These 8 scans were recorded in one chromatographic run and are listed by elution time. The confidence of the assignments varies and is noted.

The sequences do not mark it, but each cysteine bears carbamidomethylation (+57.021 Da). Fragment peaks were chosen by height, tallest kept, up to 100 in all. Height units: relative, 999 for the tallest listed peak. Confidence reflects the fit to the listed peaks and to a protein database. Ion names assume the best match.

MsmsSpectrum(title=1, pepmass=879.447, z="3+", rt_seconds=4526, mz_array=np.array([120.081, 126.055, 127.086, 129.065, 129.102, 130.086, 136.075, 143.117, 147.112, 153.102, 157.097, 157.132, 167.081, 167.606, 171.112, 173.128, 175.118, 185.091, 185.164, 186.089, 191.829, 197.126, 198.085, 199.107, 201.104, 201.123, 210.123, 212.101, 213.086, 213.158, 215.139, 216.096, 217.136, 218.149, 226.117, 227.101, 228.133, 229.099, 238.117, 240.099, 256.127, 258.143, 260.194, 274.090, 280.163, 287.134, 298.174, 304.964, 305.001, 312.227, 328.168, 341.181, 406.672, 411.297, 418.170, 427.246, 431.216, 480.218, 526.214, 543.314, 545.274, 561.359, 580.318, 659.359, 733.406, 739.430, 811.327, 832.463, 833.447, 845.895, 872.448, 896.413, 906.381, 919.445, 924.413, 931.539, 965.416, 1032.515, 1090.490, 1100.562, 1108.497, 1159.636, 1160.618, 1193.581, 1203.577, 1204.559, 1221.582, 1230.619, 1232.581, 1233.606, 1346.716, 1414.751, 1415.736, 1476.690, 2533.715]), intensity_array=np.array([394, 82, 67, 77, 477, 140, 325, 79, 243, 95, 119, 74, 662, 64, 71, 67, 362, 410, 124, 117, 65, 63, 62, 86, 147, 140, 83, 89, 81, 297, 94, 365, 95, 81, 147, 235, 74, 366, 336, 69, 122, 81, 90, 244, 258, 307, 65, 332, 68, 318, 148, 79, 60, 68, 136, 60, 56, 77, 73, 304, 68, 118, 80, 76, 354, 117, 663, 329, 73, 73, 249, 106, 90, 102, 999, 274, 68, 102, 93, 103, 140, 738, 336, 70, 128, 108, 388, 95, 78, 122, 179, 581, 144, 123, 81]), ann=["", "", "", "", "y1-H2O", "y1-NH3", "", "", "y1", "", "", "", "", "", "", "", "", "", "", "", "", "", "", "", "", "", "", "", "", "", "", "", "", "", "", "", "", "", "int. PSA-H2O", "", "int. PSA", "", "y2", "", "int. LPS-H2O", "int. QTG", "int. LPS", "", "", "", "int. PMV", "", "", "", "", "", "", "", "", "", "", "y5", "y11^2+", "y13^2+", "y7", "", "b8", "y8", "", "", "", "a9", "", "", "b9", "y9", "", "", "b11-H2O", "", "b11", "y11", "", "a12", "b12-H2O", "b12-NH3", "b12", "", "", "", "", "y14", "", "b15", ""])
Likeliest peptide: HSGN(deam)QTGQLPSLPSAPMVVGDSTILK via the M+1 peak
Reliability: low
Competing matches: HSGNQ(deam)TGQLPSLPSAPMVVGDSTILK via the M+1 peak [very low]; HSGNQTGQ(deam)LPSLPSAPMVVGDSTILK via the M+1 peak [very low]
Protein's organism: Mus musculus

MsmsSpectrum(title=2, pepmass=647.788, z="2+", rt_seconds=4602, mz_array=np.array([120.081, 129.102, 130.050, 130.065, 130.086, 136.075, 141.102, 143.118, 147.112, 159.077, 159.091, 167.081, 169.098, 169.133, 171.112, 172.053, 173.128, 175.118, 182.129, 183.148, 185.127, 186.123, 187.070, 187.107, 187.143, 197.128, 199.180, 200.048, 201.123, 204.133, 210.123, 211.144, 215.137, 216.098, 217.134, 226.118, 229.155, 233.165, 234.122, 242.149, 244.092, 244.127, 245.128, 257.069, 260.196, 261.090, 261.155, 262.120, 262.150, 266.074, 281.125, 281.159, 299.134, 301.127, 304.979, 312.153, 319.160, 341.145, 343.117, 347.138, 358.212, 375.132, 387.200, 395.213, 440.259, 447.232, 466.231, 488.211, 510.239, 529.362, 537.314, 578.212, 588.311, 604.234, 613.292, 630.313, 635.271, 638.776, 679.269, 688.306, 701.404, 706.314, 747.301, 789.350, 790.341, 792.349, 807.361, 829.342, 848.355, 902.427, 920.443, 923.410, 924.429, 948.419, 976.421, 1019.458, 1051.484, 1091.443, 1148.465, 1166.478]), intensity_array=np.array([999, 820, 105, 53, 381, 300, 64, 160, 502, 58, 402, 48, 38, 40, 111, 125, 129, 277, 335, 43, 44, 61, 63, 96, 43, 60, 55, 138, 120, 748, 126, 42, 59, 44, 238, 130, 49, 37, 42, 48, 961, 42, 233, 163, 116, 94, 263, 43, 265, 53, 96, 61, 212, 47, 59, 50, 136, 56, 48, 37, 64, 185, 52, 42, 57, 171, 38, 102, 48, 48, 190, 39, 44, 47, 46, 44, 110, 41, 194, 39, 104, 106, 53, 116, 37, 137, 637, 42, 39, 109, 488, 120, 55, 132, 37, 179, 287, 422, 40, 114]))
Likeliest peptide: no confident match

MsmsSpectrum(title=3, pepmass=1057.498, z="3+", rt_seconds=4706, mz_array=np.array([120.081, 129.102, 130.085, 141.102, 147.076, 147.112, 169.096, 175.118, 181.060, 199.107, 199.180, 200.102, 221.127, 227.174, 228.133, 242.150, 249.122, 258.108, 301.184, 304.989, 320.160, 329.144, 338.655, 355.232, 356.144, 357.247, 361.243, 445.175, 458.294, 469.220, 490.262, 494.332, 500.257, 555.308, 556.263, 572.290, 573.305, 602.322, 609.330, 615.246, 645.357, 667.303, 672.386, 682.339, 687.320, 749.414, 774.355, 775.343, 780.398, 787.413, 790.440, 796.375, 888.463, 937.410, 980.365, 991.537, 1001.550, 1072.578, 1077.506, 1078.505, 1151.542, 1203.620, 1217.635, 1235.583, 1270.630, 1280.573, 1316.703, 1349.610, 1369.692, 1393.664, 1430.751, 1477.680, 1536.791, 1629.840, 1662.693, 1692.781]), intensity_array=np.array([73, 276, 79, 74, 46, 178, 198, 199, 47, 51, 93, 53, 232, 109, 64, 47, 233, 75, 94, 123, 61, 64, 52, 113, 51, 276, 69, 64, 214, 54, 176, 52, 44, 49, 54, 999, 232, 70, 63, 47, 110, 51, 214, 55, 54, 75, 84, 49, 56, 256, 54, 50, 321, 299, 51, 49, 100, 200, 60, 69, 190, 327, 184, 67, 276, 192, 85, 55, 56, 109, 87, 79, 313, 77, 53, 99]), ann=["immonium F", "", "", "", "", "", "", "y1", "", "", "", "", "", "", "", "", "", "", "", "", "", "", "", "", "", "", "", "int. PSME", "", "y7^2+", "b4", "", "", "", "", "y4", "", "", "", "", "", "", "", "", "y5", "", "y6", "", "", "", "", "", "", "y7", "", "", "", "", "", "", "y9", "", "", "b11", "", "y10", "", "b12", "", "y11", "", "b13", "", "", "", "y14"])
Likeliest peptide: KFDVPSMESTLNQPAMLETLYSDPHYR via the M+1 peak
Reliability: fairly high
Competing matches: n/a
Modified residues: none | Chemical formula: C140H213N35O45S2 | Calculated mass: 3168.4896 Da | Matched intensity: 29% | Bond coverage: 12 of 26 | Protein's organism: Mus musculus

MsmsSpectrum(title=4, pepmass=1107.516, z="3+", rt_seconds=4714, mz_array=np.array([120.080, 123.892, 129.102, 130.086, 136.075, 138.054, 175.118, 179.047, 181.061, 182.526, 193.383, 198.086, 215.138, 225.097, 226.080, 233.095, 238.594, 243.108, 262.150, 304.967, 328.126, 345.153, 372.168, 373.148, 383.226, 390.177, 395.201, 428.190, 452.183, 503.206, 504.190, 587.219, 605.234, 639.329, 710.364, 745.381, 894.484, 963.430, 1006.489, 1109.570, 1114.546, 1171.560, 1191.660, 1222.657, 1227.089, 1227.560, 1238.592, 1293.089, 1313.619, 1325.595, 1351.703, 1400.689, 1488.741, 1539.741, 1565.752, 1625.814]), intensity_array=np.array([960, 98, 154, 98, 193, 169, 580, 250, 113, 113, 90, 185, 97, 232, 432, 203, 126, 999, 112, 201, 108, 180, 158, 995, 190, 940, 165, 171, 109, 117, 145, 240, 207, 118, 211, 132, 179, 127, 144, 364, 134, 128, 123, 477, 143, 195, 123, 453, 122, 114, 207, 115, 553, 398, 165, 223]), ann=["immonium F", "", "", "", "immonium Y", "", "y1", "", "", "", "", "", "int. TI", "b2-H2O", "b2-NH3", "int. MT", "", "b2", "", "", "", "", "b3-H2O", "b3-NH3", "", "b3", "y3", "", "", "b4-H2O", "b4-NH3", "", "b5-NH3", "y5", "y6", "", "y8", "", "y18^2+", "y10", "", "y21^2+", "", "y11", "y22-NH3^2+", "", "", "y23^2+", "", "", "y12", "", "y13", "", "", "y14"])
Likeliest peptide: QNFMTIDQDQSGTVEHHELSQAIALMGYR via the M+1 peak
Reliability: high
Competing matches: n/a
Modified residues: none | Chemical formula: C141H219N41O48S2 | Calculated mass: 3318.5398 Da | Matched intensity: 68% | Bond coverage: 15 of 28 | Protein's organism: Mus musculus

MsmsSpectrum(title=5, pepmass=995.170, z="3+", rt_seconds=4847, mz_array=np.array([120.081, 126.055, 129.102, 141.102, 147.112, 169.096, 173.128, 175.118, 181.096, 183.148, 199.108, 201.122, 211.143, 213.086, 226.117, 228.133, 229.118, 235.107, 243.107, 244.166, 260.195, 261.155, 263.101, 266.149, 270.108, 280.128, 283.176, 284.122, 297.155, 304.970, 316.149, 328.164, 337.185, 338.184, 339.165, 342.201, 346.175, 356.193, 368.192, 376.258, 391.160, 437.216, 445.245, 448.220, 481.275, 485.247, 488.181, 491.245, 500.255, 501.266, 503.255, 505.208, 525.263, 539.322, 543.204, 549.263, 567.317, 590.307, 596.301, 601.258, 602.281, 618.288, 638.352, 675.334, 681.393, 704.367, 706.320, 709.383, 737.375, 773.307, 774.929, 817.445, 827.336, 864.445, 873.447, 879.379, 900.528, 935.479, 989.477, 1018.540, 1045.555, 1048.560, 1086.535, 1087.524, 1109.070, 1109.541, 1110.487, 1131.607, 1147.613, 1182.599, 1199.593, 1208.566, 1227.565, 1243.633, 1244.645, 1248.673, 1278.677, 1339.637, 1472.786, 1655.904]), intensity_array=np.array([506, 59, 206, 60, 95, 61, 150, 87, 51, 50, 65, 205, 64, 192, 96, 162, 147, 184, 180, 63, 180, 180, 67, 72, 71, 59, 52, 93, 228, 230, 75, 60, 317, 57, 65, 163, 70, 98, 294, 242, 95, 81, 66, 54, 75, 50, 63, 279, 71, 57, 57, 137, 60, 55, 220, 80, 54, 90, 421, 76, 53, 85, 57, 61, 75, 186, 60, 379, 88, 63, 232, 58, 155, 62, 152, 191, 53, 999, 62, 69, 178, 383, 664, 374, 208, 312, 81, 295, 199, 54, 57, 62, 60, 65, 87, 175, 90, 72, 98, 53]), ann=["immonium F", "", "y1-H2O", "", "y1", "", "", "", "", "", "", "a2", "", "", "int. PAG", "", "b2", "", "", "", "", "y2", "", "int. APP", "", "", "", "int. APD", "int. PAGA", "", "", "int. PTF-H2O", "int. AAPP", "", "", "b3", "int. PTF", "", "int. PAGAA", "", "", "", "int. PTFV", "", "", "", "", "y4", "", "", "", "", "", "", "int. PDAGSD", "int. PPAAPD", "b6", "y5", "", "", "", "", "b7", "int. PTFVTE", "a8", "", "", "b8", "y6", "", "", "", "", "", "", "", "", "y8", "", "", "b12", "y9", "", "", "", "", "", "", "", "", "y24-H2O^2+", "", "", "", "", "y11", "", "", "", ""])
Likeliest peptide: IDLPAGAAPPAAPDAGSDFTVIPTFVTENK via the M+1 peak
Reliability: fairly high
Competing matches: n/a
Modified residues: none | Chemical formula: C135H208N32O44 | Calculated mass: 2981.5022 Da | Matched intensity: 42% | Bond coverage: 14 of 29 | Protein's organism: Mus musculus

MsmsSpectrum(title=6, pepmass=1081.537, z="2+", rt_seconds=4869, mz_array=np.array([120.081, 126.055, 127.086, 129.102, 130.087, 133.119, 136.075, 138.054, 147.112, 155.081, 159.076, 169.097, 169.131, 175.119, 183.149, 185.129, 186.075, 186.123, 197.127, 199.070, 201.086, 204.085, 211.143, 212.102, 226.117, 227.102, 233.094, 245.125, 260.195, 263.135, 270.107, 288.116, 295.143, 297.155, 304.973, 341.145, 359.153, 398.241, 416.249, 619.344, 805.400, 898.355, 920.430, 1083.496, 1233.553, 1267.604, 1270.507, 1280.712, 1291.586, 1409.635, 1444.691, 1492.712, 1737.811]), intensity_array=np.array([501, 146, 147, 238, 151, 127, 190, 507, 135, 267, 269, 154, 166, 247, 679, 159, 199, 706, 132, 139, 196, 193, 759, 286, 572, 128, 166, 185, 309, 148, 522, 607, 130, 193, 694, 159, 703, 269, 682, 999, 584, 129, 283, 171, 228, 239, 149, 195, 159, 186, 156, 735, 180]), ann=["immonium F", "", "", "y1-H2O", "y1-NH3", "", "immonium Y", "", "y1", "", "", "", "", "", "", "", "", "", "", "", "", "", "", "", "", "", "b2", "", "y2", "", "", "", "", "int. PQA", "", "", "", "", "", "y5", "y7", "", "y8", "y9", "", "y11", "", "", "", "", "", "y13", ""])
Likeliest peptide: MTGLGPLPQALYN(deam)GEPFDLK
Reliability: fairly high
Competing matches: n/a
Modified residues: deamidation on N13 | Chemical formula: C99H152N22O30S | Calculated mass: 2161.0765 Da | Matched intensity: 30% | Bond coverage: 9 of 19 | Protein's organism: Mus musculus

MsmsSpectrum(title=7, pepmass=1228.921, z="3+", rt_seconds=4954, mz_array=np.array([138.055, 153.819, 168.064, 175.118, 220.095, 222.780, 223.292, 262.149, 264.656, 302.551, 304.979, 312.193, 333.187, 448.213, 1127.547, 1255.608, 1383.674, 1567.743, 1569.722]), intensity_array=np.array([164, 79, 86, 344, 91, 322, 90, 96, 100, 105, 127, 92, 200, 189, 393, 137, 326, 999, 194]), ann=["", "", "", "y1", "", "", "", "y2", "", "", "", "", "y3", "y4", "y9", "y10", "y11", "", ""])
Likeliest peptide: MEGVAN(deam)GVAVGQQSTGLSDISAQVQQYQQFLDASR via the M+1 peak
Reliability: low
Competing matches: n/a

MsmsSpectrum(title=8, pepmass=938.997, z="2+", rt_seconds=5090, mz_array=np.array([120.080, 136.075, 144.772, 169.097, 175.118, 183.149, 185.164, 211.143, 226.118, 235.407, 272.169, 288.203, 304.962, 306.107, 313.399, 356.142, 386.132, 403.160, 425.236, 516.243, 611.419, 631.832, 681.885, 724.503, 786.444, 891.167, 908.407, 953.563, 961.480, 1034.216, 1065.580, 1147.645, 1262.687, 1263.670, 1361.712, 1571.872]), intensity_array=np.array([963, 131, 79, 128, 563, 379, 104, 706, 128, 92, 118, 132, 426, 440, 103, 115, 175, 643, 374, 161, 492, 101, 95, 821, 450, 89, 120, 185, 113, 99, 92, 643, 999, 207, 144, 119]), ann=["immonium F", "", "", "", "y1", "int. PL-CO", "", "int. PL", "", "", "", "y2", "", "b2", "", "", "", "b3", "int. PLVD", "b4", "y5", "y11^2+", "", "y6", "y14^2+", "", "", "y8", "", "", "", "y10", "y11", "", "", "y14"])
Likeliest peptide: (carb)-DFPLVDGHNDLPLLLR
Reliability: fairly high
Competing matches: n/a
Modified residues: carbamylation on the N-terminus | Chemical formula: C85H133N23O25 | Calculated mass: 1875.9843 Da | Matched intensity: 76% | Bond coverage: 10 of 15 | Protein's organism: Mus musculus

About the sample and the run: The sample originates from Mus musculus. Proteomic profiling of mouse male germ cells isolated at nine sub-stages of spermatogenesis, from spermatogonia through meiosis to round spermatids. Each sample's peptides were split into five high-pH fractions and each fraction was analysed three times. The sample: material: male germ cells; fraction: fraction 3. The peptides result from digestion with trypsin. Instrument = Q Exactive HF; fragmentation = HCD.